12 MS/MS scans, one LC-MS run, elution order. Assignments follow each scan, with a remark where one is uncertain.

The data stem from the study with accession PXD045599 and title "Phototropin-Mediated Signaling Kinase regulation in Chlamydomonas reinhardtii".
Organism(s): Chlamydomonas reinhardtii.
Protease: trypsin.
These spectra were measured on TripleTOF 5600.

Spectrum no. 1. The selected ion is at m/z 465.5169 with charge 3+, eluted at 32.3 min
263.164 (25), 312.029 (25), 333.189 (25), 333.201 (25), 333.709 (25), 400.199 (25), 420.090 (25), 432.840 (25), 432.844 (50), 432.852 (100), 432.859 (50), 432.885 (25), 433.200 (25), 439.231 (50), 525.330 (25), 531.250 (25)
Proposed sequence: HDS[Phospho]PDAS[Phospho]PPRR
Confidence: 0.90
Explained peaks: 263.16 y4++ | 333.20 y6-H3PO4++ | 420.09 b3 | 432.85 precursor-H3PO4+++ | 439.23 y8-H3PO4++ | 525.33 y4

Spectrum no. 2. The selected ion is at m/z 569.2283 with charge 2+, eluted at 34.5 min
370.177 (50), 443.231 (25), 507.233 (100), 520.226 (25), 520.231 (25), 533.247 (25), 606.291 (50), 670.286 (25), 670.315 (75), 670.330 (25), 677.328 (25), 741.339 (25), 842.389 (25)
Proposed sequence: AGS[Phospho]TAYAM[Oxidation]GGR
Confidence: 0.70
Alternative assignments: AGST[Phospho]AYAM[Oxidation]GGR, probability 0.20
Explained peaks under the best match: 370.18 b5-H3PO4 | 507.23 y5 | 520.23 precursor-H3PO4++ | 670.29 y6 | 741.34 y7 | 842.39 y8

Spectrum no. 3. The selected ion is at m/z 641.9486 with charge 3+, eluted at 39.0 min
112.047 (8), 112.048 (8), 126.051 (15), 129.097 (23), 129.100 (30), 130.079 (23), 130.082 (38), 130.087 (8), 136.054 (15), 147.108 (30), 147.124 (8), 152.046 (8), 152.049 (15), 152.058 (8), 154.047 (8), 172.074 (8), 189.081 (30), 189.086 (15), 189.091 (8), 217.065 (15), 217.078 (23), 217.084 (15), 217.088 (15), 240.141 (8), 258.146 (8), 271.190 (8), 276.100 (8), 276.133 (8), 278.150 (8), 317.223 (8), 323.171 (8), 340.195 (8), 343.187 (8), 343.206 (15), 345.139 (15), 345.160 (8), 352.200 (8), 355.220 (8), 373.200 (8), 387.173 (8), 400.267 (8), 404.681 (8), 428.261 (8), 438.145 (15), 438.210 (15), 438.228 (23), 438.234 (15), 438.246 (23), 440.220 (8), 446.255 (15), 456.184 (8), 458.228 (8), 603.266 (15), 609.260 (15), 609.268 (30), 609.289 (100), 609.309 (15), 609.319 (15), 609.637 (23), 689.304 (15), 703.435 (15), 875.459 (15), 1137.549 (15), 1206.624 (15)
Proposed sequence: SEQM[Oxidation]KS[Phospho]FDGDEKEAVK
Confidence: 0.85
Explained peaks: 130.09 y1-NH3 | 189.09 a2 | 217.08 b2 | 317.22 y3 | 345.14 b3 | 352.20 y6++ | 438.23 y8++ | 446.26 y4 | 458.23 internal-EKEA | 609.29 precursor-H3PO4+++ | 689.30 b6-H3PO4 | 875.46 y8 | 1137.55 y10

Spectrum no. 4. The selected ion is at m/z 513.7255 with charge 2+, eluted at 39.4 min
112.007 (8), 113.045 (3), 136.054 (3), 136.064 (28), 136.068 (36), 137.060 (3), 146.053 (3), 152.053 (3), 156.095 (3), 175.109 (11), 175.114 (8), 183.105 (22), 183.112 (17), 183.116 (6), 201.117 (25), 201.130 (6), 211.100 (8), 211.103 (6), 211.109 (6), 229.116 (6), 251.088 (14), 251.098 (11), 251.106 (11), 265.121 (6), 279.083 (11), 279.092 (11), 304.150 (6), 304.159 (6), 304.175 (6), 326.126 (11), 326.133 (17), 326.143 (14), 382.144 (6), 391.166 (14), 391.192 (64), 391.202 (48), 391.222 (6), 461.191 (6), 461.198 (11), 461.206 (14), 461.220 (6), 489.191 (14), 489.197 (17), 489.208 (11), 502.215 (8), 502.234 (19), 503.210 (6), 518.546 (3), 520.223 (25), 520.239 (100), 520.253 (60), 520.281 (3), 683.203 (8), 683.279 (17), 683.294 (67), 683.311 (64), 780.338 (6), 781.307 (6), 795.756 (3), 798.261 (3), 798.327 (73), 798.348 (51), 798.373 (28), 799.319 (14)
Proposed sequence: EVDYESER
Confidence: 0.99
Explained peaks: 211.11 b2-H2O | 229.12 b2 | 304.16 y2 | 326.13 b3-H2O | 391.19 y3 | 489.20 b4-H2O | 502.23 y4-H2O | 503.21 y4-NH3 | 520.24 y4 | 683.29 y5 | 781.31 y6-NH3 | 798.33 y6

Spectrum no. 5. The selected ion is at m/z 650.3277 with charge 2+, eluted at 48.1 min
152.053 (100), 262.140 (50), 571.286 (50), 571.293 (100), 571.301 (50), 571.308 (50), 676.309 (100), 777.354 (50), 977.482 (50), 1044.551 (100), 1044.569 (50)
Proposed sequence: TGPPAVTVEDADK
Confidence: 0.90
Explained peaks: 262.14 y2 | 571.29 y11++ | 676.31 y6 | 777.35 y7

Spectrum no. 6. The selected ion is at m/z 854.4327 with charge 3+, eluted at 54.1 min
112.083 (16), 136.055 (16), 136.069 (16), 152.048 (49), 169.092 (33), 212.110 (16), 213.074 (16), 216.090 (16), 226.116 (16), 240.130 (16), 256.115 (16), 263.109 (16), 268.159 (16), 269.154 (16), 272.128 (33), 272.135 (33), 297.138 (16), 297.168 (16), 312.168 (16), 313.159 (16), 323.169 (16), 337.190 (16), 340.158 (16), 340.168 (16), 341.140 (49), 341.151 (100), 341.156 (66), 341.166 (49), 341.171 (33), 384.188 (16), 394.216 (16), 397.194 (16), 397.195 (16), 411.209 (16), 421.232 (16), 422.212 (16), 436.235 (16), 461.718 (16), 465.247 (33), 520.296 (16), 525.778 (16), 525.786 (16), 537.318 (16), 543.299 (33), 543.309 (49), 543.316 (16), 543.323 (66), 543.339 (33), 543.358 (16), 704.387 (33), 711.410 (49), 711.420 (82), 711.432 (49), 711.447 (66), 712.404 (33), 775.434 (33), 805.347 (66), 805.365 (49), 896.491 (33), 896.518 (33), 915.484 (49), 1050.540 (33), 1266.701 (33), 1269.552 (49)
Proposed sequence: APAPGAPAAAAS[Phospho]PSVSAGPGGGAPAPAVEK
Confidence: 0.60
Alternative assignments: APAPGAPAAAASPSVS[Phospho]AGPGGGAPAPAVEK, probability 0.25; APAPGAPAAAASPS[Phospho]VSAGPGGGAPAPAVEK, probability 0.05
Explained peaks under the best match: 240.13 b3 | 337.19 b4 | 394.22 b5 | 465.25 b6 | 525.79 y12++ | 543.32 y5 | 704.39 b9 | 711.41 y7 | 896.49 y10 | 915.48 b12-H3PO4

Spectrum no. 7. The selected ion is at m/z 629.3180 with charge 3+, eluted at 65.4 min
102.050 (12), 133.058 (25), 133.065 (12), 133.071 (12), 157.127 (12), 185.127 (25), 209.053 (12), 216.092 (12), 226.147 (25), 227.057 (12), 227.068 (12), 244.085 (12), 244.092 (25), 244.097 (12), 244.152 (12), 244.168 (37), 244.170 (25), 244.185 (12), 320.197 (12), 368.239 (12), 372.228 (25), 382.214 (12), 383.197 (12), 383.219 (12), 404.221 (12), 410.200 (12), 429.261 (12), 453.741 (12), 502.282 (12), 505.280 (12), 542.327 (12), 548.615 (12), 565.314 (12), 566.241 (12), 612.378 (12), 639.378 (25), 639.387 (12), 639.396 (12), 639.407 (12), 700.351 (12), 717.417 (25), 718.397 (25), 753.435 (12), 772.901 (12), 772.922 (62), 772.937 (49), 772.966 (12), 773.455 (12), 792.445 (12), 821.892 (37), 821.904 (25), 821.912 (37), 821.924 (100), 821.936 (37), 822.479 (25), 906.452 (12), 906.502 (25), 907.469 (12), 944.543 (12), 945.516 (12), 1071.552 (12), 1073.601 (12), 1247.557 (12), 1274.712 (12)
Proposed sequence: DQPERLS[Phospho]LGGNPLGGAPK
Confidence: 0.90
Explained peaks: 227.07 b2-NH3 | 244.09 b2 | 244.17 y2 | 320.20 y7++ | 372.23 y4 | 382.21 internal-GNPL | 542.33 y6 | 566.24 internal-ERLS[Phospho] | 639.38 y7 | 700.35 y14-NH3++ | 753.44 y8 | 772.90 b16-H3PO4++ | 772.94 y16-H3PO4++ | 821.89 b16++ | 821.92 y16++ | 1247.56 b11

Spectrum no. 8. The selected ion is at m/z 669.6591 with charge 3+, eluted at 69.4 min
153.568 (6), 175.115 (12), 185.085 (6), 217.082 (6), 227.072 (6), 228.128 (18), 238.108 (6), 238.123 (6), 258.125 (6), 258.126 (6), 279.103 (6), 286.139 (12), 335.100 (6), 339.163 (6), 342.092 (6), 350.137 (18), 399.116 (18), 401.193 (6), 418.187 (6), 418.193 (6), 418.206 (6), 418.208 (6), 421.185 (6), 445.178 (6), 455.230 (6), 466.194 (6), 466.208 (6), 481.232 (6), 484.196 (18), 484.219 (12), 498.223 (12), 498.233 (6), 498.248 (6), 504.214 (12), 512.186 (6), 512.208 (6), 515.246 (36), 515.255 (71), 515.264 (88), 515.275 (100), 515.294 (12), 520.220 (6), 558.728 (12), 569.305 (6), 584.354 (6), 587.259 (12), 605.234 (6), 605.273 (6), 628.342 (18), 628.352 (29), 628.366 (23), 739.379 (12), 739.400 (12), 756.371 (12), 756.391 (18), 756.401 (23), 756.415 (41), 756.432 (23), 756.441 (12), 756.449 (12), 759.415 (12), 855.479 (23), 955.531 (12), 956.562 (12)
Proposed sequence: EDDGIDYAATTVQLPGGER
Confidence: 0.90
Explained peaks: 217.08 a2 | 286.14 internal-DGI | 342.09 b3-H2O | 350.14 internal-DYA | 399.12 b4-H2O | 418.21 y4 | 498.23 y5-NH3 | 512.21 b5-H2O | 515.26 y5 | 628.34 y6 | 739.38 y14++ | 756.40 y7 | 855.48 y8

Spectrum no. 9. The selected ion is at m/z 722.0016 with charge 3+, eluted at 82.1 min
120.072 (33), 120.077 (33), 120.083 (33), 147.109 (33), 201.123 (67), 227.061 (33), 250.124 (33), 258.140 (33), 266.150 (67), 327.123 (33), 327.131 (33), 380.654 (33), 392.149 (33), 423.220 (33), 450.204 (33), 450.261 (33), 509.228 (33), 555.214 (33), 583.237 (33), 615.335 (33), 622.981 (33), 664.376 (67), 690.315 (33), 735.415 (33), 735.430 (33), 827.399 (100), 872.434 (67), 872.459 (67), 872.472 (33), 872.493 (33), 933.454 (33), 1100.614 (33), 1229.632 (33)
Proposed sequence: LST[Phospho]ENYFEDIHAGLAFEK
Confidence: 0.80
Alternative assignments: LS[Phospho]TENYFEDIHAGLAFEK, probability 0.10
Explained peaks under the best match: 120.08 imm(F) | 201.12 b2 | 258.14 y2-H2O | 423.22 y3 | 664.38 y6 | 690.32 b6-H3PO4 | 735.42 y7 | 827.40 y14++ | 872.46 y8 | 933.45 y16-H3PO4++ | 1229.63 y11

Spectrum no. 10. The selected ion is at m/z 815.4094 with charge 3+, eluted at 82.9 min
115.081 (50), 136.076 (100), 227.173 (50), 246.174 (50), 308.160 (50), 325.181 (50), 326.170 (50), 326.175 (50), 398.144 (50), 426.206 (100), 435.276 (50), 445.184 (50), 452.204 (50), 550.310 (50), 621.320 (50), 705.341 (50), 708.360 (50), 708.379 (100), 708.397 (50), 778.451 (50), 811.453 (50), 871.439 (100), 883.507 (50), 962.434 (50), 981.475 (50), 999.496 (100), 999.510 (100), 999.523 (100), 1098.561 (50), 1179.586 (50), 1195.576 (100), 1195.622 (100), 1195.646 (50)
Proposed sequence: DLPVPAGEAAAADAPVQYSADFIR
Confidence: 0.90
Explained peaks: 136.08 imm(Y) | 308.16 b3-H2O | 326.17 b3 | 435.28 y3 | 550.31 y4 | 708.36 y6 | 871.44 y7 | 981.48 y8-H2O | 999.50 y8 | 1098.56 y9 | 1195.62 y10

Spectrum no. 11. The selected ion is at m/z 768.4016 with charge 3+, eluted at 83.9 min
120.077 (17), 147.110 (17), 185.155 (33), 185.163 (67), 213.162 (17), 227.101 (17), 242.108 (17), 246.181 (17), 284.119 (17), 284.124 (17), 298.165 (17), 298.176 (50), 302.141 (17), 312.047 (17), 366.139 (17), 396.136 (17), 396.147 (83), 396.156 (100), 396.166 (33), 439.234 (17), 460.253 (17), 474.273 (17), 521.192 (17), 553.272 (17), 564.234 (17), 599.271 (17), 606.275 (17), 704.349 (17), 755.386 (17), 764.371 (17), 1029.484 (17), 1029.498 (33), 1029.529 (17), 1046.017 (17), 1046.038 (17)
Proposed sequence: VIEGFGPELFGKPLDEDDVVK
Confidence: 0.90
Explained peaks: 147.11 y1 | 185.16 a2 | 213.16 b2 | 246.18 y2 | 284.12 internal-GPE | 704.35 y6 | 1029.50 y9 | 1046.02 y19++

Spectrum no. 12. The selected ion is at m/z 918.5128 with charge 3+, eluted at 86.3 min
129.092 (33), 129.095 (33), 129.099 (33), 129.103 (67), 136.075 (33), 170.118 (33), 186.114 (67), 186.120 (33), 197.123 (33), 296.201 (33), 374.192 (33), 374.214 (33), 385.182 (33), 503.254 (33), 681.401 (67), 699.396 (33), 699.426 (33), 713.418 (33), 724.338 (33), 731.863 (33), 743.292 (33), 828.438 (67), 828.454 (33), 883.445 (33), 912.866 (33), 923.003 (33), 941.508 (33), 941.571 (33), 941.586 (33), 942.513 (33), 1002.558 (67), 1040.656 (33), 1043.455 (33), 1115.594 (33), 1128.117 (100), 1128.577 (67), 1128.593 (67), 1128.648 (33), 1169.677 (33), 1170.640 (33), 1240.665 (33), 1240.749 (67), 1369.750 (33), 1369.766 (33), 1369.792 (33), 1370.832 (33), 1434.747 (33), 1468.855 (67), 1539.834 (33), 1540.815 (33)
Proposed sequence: LTVGKPYLENVAVEAEVIEELRGPK
Confidence: 0.90
Explained peaks: 129.10 y1-H2O | 136.08 imm(Y) | 296.20 b3-H2O | 503.25 internal-PYLE | 681.40 y6-H2O | 699.43 y6 | 828.45 y7 | 941.51 y17++ | 1115.59 b10 | 1128.12 y20++ | 1240.67 y11 | 1369.75 y12 | 1539.83 y14